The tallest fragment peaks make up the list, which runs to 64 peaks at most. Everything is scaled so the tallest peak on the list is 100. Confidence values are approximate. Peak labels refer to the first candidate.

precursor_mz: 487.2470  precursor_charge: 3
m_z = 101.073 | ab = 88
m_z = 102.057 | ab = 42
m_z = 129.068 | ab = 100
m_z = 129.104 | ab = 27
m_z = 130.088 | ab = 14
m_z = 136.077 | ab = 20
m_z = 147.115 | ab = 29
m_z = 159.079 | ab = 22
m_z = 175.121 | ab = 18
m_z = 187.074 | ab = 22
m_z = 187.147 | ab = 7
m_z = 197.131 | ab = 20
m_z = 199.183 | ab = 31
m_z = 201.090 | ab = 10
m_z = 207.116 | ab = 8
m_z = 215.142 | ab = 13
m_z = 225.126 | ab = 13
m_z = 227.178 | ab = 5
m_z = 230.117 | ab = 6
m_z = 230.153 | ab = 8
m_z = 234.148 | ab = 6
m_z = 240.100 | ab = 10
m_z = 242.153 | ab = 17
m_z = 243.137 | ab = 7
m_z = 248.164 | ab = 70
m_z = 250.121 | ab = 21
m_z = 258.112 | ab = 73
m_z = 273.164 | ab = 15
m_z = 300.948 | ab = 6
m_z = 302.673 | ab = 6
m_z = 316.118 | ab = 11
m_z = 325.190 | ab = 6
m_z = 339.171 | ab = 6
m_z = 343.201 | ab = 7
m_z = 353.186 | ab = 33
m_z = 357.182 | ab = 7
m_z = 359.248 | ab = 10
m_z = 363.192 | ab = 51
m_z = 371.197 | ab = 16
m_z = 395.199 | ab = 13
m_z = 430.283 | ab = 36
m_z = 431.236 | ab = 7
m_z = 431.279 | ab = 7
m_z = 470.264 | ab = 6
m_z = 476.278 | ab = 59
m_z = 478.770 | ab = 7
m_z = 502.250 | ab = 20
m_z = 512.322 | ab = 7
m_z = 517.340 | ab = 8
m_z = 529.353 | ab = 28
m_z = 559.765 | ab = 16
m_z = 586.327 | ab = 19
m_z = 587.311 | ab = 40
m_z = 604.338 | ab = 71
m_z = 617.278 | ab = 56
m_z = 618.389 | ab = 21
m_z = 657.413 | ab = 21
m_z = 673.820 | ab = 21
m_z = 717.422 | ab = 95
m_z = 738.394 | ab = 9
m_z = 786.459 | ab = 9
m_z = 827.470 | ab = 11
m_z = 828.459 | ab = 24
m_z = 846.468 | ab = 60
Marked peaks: 175.121 y1 | 273.164 y4^2 | 395.199 y6^2 | 502.250 y8^2 | 559.765 y9^2 | 617.278 y10^2 | 673.820 y11^2 | 227.178 b2 | 199.183 a2 | 102.057 immonium E
Top candidate: IIDDVDEDVRDR
Est. probability: 90%
Close rivals: none found
Chemical formula: C59H98N18O25
Precursor mass error: +16.5 ppm
Probable second peptide in the scan: DAEQVAALR [z=2] - 187.074 b2 | 316.118 b3 | 430.283 y4 | 529.353 y5 | 657.413 y6 | 786.459 y7

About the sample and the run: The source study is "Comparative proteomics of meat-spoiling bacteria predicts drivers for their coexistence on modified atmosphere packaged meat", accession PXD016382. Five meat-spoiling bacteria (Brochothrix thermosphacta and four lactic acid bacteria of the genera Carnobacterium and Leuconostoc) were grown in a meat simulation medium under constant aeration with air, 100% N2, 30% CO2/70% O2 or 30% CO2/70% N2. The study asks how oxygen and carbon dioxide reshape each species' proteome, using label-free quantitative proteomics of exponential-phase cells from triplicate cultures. Sample details: material: bacterial cells; medium: meat simulation medium; time: exponential growth phase. The peptides come from proteins digested with trypsin. Spectra were acquired by HCD fragmentation; the instrument was Q Exactive HF-X.